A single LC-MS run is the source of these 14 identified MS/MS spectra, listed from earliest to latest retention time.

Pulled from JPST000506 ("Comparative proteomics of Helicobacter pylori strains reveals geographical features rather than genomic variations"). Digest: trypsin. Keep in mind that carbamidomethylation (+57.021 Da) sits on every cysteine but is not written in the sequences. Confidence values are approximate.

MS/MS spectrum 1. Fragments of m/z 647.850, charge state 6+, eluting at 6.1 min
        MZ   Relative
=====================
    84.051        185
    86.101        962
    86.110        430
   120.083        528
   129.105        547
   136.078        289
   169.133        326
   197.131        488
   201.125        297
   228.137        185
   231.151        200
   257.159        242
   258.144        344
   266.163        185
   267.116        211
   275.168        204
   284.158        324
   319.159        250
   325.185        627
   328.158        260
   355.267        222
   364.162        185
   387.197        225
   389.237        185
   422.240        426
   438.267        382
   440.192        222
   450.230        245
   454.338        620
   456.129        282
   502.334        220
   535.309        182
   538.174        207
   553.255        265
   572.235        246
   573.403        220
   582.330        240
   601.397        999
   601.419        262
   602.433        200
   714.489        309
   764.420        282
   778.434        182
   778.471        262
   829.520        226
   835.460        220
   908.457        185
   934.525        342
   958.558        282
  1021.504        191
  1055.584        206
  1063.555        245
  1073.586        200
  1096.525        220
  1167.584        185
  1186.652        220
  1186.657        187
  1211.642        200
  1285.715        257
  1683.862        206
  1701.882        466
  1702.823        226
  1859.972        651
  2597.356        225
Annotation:
275.17 → y2
422.24 → y3
535.31 → y4
764.42 → y6
934.53 → y8
1063.56 → y9
1701.88 → y14
1859.97 → y16
355.27 → b3
454.34 → b4
601.40 → b5
714.49 → b6
1055.58 → b19++
257.16 → y2-H2O
258.14 → y2-NH3
1683.86 → y14-H2O
169.13 → b3-H2O++
325.19 → internal-PVQ
328.16 → internal-NNV
438.27 → internal-PVQL
120.08 → imm(F)
ID: KLIVFLNENNVPVQLTSISAPEHKFEGLTQIFQK
Confidence: fairly high
PTMs: none; Explained intensity: 42%; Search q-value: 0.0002

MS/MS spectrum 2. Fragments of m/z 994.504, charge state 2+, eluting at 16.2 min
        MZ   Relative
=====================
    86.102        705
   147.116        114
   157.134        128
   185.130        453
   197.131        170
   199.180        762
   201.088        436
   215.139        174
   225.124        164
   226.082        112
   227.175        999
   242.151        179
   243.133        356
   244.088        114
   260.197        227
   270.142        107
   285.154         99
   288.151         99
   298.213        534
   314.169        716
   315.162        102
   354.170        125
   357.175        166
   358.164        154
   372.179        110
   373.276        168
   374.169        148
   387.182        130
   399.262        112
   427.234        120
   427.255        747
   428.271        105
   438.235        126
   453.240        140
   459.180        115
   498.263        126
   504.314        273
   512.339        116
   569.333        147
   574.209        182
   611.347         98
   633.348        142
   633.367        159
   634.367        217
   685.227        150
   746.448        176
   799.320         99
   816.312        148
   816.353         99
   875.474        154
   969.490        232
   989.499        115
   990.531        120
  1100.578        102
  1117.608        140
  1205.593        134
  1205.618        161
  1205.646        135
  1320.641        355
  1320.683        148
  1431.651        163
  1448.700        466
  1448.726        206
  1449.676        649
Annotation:
260.20 → y2
373.28 → y3
504.31 → y4
633.37 → y5
746.45 → y6
875.47 → y7
1117.61 → y9
1448.70 → y12
227.18 → b2
298.21 → b3
427.26 → b4
1100.58 → y9-NH3
1431.65 → y12-NH3
199.18 → a2
399.26 → a4
314.17 → internal-LAE
357.18 → internal-NEI
358.16 → internal-IED
372.18 → internal-EIE
459.18 → internal-SQNE
ID: ILAEIEDSQNEIEMLLK
Confidence: high
PTMs: none; Explained intensity: 44%; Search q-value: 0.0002

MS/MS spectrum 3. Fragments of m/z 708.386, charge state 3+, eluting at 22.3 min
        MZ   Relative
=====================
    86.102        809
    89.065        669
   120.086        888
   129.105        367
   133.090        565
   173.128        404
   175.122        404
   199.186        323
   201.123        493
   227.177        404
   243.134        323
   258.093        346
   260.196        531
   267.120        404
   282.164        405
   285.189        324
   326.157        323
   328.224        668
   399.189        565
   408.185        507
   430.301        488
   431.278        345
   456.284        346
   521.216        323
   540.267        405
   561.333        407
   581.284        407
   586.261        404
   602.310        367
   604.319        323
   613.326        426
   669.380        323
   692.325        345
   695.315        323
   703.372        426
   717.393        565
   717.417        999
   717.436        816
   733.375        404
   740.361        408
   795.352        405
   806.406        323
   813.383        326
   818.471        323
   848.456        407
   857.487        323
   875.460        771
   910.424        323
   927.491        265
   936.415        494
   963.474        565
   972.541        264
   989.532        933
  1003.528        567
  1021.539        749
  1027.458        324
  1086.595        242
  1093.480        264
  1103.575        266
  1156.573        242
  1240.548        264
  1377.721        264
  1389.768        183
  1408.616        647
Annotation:
260.20 → y2
430.30 → y4
561.33 → y5
717.44 → y7
818.47 → y8
989.53 → y10
227.18 → b2
328.22 → b3
1021.54 → b10
857.49 → y9-H2O
717.39 → b6-H2O
875.46 → b8-H2O
1003.53 → b10-H2O
ID: LLTPYFSAGALNGTGVMGLLK
Confidence: fairly high
PTMs: none; Explained intensity: 27%; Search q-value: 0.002

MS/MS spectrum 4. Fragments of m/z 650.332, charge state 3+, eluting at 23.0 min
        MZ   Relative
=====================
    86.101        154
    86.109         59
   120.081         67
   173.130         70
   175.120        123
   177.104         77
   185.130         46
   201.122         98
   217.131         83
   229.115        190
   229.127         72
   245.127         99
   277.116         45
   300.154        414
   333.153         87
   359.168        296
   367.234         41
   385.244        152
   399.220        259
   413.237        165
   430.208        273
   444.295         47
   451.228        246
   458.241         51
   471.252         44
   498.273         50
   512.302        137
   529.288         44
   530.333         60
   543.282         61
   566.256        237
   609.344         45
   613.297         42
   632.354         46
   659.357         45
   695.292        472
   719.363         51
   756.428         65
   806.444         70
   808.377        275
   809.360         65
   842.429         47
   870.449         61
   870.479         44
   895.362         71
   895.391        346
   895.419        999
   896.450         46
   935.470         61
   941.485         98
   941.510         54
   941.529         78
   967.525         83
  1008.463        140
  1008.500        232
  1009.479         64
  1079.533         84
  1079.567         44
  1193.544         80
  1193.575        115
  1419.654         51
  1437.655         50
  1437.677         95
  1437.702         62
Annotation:
175.12 → y1
451.23 → y3
566.26 → y4
695.29 → y5
808.38 → y6
895.42 → y7
1008.50 → y8
1079.53 → y9
1193.58 → y10
1437.70 → y12
719.36 → y12++
229.12 → b2
300.15 → b3
413.24 → b4
512.30 → b5
756.43 → b7
870.48 → b8
941.51 → b9
201.12 → a2
385.24 → a4
217.13 → internal-PF-CO
245.13 → internal-PF
277.12 → internal-FE
333.15 → internal-FNA
359.17 → internal-PFN
399.22 → internal-DAIV
430.21 → internal-PFNA
458.24 → internal-VPFN
120.08 → imm(F)
ID: IDAIVPFNALSLEDFER
Confidence: high
PTMs: none; Explained intensity: 68%; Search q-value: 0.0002

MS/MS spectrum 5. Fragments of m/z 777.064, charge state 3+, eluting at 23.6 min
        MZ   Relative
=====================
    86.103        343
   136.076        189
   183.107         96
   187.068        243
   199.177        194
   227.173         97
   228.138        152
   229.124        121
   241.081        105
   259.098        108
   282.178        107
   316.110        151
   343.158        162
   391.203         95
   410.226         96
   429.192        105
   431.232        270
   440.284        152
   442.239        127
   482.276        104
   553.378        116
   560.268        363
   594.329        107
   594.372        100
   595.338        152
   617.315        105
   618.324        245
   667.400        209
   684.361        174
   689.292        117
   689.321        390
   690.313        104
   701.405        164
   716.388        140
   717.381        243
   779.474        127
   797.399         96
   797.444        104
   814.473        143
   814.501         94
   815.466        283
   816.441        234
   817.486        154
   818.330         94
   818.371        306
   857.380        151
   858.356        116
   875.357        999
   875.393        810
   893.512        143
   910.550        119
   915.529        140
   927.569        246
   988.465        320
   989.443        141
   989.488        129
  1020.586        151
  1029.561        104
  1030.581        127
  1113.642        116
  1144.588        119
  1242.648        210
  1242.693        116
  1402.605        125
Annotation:
431.23 → y4
560.27 → y5
689.32 → y6
818.37 → y7
875.39 → y8
988.47 → y9
227.17 → b2
553.38 → b5
814.47 → b7
927.57 → b8
1113.64 → b10
1242.69 → b11
857.38 → y8-H2O
858.36 → y8-NH3
429.19 → y8-H2O++
797.44 → b7-NH3
910.55 → b8-NH3
199.18 → a2
ID: IILNVNFIGEEVLGEEEANAR
Confidence: high
PTMs: none; Explained intensity: 35%; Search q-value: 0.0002

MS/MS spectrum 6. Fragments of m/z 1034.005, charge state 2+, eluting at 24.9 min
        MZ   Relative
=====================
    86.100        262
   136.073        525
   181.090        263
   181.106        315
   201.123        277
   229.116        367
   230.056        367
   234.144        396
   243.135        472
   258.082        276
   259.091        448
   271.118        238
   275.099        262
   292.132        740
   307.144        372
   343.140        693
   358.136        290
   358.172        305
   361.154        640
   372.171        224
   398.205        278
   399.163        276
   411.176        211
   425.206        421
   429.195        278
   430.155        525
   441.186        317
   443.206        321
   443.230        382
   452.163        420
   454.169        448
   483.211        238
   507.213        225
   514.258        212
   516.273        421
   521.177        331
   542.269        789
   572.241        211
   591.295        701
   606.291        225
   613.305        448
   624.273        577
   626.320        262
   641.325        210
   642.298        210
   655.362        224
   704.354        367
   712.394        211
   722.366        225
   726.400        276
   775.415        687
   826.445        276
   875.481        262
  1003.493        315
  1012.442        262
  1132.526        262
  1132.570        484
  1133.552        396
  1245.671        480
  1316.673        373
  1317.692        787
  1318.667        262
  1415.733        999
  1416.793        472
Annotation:
234.14 → y2
591.30 → y5
775.42 → y7
1132.57 → y10
1245.67 → y11
1316.67 → y12
292.13 → b2
452.16 → b3
275.10 → b2-NH3
521.18 → b4-H2O
343.14 → internal-CSI-H2O
361.15 → internal-CSI
429.20 → internal-EEVA
136.07 → imm(Y)
ID: YQCSIVAIEEVALEEVSK
Confidence: fairly high
PTMs: only the fixed ones; Explained intensity: 29%; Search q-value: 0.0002

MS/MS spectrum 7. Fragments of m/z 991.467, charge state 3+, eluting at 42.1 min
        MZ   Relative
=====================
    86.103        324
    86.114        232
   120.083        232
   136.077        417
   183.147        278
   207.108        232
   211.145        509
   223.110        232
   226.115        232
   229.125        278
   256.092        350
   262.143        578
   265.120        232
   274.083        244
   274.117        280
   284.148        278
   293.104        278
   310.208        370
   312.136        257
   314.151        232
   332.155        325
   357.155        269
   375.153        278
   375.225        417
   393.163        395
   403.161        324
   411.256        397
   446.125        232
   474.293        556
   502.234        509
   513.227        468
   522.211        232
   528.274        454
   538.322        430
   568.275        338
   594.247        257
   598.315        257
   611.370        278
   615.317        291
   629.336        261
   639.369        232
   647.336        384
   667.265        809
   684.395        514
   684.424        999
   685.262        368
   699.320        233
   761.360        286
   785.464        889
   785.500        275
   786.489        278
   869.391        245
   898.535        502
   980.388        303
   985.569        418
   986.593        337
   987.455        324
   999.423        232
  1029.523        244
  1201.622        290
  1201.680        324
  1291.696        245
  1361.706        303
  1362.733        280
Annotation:
262.14 → y2
375.23 → y3
474.29 → y4
684.42 → y6
785.46 → y7
1201.68 → y11
1361.71 → y12
256.09 → b3-H2O
403.16 → b4-H2O
667.27 → b6-H2O
538.32 → internal-PIVLD
120.08 → imm(F)
136.08 → imm(Y)
ID: EGSFYTPSFITSYMCSESITPIVLDK
Confidence: fairly high
PTMs: only the fixed ones; Explained intensity: 30%; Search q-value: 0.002

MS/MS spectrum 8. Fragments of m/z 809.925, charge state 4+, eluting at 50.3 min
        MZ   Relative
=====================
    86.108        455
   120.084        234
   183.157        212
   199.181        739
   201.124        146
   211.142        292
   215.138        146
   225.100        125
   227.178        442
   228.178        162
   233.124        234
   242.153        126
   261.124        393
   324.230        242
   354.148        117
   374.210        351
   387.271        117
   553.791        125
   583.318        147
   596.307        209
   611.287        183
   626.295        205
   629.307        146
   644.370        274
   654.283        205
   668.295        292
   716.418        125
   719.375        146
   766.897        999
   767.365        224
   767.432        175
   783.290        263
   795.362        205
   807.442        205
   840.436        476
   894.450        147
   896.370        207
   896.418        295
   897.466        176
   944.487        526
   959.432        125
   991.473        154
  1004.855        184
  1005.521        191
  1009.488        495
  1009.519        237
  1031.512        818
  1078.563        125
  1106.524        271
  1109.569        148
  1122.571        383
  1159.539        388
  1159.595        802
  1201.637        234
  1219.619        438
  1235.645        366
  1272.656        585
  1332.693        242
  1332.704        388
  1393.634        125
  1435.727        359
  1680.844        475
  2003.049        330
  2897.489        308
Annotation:
387.27 → y3
644.37 → y5
807.44 → y6
944.49 → y7
1031.51 → y8
1159.60 → y9
1272.66 → y10
1435.73 → y11
766.90 → y12++
840.44 → y13++
2003.05 → y16
2897.49 → y25
227.18 → b2
199.18 → a2
324.23 → internal-LPL
120.08 → imm(F)
ID: ILLTGNSHGVELPLIFPYIQSHYQEVLR
Confidence: fairly high
PTMs: none; Explained intensity: 40%; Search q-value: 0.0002

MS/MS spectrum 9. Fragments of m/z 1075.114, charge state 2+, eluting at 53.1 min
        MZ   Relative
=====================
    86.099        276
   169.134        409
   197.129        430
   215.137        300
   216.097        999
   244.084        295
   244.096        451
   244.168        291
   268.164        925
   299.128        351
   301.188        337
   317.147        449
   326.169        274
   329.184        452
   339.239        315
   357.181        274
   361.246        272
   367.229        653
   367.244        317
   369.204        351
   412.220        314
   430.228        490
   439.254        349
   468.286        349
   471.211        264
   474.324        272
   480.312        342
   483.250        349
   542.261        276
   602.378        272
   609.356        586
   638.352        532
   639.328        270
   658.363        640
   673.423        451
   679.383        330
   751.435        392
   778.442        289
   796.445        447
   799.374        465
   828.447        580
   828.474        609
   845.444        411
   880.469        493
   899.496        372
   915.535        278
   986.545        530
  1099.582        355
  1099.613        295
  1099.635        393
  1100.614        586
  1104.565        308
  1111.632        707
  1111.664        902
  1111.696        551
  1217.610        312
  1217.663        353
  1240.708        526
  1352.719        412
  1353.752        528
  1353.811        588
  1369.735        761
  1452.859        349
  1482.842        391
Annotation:
361.25 → y3
474.32 → y4
602.38 → y6
673.42 → y7
915.54 → y9
1111.66 → y11
1240.71 → y12
1353.81 → y13
1452.86 → y14
216.10 → b3
329.18 → b4
430.23 → b5
796.45 → b9
412.22 → b5-H2O
679.38 → b8-H2O
778.44 → b9-H2O
301.19 → a4
268.16 → internal-PVA
326.17 → internal-EPV
367.23 → internal-PVAV
439.25 → internal-VLEP
480.31 → internal-PVAVL
609.36 → internal-PVAVLE
86.10 → imm(L/I)
ID: SGAITPVAVLEPVEIAGAIITK
Confidence: high
PTMs: none; Explained intensity: 40%; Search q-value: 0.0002

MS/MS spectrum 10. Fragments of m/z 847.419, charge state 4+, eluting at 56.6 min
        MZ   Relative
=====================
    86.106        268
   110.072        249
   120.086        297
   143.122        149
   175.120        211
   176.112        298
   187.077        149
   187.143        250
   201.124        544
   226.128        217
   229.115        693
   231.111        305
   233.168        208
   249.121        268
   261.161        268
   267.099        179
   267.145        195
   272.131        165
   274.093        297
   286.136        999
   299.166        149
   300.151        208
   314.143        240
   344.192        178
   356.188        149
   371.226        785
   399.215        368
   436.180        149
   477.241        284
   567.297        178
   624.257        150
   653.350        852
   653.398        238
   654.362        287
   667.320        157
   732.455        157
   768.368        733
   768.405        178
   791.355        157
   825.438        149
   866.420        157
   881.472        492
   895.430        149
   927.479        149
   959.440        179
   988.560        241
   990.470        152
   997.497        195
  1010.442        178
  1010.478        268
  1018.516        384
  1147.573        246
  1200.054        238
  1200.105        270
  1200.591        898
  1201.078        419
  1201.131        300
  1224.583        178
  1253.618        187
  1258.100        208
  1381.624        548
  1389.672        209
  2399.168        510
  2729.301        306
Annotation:
175.12 → y1
653.35 → y5
881.47 → y7
1018.52 → y8
1147.57 → y9
895.43 → y14++
2399.17 → y20
1200.11 → y20++
229.12 → b2
286.14 → b3
1253.62 → b22++
201.12 → a2
110.07 → imm(H)
ID: VEGIIFTLDPMGNPIREDLEEHIDYLTTR
Confidence: fairly high
PTMs: none; Explained intensity: 30%; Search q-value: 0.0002

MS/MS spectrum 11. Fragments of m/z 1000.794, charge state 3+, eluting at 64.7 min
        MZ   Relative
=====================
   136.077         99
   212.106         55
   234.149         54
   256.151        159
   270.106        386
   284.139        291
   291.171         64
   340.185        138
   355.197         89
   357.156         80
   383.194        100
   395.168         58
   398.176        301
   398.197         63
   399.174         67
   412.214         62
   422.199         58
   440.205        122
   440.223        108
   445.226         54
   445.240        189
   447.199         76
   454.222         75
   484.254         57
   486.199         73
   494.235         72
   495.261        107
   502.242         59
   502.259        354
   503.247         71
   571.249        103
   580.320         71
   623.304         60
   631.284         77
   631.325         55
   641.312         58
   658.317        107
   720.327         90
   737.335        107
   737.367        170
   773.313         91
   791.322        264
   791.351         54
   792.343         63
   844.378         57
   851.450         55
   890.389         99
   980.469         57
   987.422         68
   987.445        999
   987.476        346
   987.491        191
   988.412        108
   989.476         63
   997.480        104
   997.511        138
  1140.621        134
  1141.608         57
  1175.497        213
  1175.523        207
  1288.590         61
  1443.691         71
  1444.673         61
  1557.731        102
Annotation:
234.15 → y2
291.17 → y3
445.24 → y5
502.26 → y6
791.32 → y8
890.39 → y9
987.45 → y10
494.24 → y10++
1175.52 → y12
1288.59 → y13
1557.73 → y16
997.51 → b8
1443.69 → b11
484.25 → y6-H2O
773.31 → y8-H2O
641.31 → b5-NH3
737.37 → b6-H2O
851.45 → b7-NH3
980.47 → b8-NH3
270.11 → internal-PGD
284.14 → internal-PW
340.19 → internal-PIE
357.16 → internal-PVC
383.19 → internal-PGDL
447.20 → internal-PWY
486.20 → internal-PVCE
571.25 → internal-PGDLGM
136.08 → imm(Y)
ID: LFPWNPIEPWYPGDLGMPVCEGPGGSK
Confidence: fairly high
PTMs: only the fixed ones; Explained intensity: 56%; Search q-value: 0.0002

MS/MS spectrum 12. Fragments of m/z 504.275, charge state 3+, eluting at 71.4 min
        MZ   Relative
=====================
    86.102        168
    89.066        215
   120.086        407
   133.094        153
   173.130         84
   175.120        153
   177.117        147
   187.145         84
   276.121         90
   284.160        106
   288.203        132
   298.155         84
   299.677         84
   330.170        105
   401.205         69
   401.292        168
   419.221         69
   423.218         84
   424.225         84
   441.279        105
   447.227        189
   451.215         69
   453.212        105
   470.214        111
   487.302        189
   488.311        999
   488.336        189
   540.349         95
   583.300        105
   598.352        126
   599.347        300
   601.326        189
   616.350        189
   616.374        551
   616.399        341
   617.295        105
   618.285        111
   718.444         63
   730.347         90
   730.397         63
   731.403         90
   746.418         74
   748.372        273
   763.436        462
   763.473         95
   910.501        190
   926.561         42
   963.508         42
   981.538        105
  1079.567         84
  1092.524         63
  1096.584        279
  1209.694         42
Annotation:
175.12 → y1
288.20 → y2
401.29 → y3
488.31 → y4
616.37 → y5
763.44 → y6
910.50 → y7
981.54 → y8
1096.58 → y9
601.33 → b6
599.35 → y5-NH3
746.42 → y6-NH3
1079.57 → y9-NH3
284.16 → b3-H2O
583.30 → b6-H2O
1092.52 → b10-H2O
173.13 → a2
401.21 → internal-TIDA
ID: ISTIDAFFQSILR
Confidence: high
PTMs: none; Explained intensity: 48%; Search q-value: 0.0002

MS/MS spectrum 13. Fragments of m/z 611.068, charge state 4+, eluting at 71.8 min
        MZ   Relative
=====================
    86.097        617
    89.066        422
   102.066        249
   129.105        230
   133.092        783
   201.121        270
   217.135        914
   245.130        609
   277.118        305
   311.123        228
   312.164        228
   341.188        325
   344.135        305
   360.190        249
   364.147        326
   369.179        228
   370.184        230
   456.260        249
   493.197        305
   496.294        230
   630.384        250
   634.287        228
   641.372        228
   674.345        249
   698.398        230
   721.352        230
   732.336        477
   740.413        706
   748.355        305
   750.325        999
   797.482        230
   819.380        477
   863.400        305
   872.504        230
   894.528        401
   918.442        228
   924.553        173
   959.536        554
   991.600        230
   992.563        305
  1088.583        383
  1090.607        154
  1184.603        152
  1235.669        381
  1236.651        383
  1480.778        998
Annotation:
630.38 → y5
872.50 → y7
959.54 → y8
1088.58 → y9
1235.67 → y10
750.33 → b7
863.40 → b8
369.18 → b4-H2O
364.15 → internal-YAE
86.10 → imm(L/I)
ID: ESGIYAEIVPFFESIENIQKK
Confidence: fairly high
PTMs: none; Explained intensity: 25%; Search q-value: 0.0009

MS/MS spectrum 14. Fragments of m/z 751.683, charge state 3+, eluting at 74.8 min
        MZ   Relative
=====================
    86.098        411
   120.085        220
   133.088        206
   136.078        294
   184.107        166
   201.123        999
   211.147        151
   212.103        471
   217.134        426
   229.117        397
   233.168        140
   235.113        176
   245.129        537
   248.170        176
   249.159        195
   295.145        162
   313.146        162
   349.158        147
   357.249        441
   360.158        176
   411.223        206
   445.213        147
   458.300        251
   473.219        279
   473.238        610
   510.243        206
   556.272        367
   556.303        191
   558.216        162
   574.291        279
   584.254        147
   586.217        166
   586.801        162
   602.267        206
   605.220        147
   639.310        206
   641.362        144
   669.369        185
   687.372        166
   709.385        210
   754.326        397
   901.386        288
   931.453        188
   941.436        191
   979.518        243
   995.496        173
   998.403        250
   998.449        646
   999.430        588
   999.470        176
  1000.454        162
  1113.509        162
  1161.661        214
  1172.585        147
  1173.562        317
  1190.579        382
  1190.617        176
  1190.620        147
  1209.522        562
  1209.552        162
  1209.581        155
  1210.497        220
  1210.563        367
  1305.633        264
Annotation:
639.31 → y5
754.33 → y6
901.39 → y7
998.45 → y8
1209.55 → y10
229.12 → b2
931.45 → b8
201.12 → a2
360.16 → internal-PFD
473.24 → internal-PFLD
574.29 → internal-PFLDT
687.37 → internal-PFLDTI
86.10 → imm(L/I)
ID: DIEPFLDTIPNPFDEDFTK
Confidence: fairly high
PTMs: none; Explained intensity: 29%; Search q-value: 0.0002